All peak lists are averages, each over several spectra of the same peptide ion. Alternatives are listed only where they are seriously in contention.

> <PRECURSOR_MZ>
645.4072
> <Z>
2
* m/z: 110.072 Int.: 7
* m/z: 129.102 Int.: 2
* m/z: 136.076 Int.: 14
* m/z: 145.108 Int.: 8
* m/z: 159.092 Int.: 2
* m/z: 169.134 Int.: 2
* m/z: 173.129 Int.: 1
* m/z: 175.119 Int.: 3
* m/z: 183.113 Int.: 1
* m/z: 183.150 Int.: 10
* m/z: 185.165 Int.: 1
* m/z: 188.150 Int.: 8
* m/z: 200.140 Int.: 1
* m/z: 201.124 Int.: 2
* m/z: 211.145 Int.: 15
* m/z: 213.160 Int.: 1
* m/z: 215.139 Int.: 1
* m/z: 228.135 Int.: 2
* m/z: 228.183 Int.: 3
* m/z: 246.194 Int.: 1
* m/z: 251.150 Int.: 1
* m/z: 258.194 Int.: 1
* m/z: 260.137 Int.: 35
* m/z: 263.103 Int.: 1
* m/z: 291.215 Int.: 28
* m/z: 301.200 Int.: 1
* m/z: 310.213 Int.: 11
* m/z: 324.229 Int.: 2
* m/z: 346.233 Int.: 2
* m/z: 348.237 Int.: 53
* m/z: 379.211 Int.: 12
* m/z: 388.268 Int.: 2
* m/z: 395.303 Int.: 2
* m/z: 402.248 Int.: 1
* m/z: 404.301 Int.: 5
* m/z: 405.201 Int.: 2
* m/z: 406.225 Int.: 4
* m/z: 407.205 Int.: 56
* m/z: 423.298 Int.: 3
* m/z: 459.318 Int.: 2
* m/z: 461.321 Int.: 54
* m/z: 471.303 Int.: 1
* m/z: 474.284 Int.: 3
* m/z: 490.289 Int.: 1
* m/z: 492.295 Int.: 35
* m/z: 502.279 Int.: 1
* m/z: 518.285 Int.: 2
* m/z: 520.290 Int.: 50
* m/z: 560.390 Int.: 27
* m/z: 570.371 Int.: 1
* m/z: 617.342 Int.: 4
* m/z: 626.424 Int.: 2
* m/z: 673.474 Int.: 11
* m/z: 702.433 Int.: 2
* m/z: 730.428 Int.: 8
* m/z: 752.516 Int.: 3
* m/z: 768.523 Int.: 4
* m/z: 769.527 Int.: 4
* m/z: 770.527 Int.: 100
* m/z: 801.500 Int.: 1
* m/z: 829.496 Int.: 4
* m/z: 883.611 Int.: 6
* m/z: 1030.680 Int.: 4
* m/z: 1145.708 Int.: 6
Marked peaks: y1 +K(itraq4) (291.22), y2 +G (348.24), y3 +L (461.32), y4 +V (560.39), y5 +L (673.47), y6 +P (770.53), y7 +L (883.61), y8 +F (1030.68), b1 +(itraq4)-D (260.14), b2 +F (407.21), b3 +L (520.29), b4 +P (617.34), b5 +L (730.43), b6 +V (829.50), b3-H2O (502.28), a2 (379.21), a3 (492.30), a5 (702.43), a6 (801.50), internal LP-CO (183.15), internal LV-CO (185.17), internal LP (211.15), internal LV (213.16), internal PLV (310.21), internal LPL (324.23), internal LPLV (423.30), internal FLPL (471.30), whole tag (145.11)
Proposed peptide: (itraq4)-DFLPLVLGK(itraq4) (prob. 0.99)
Chemical formula: C57[13C]6H104N12[15N]2O14
Calculated mass: 1288.7998 Da
Bond coverage: 8 of 8

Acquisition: Sample species: Plasmodium falciparum. Acquired with HCD fragmentation.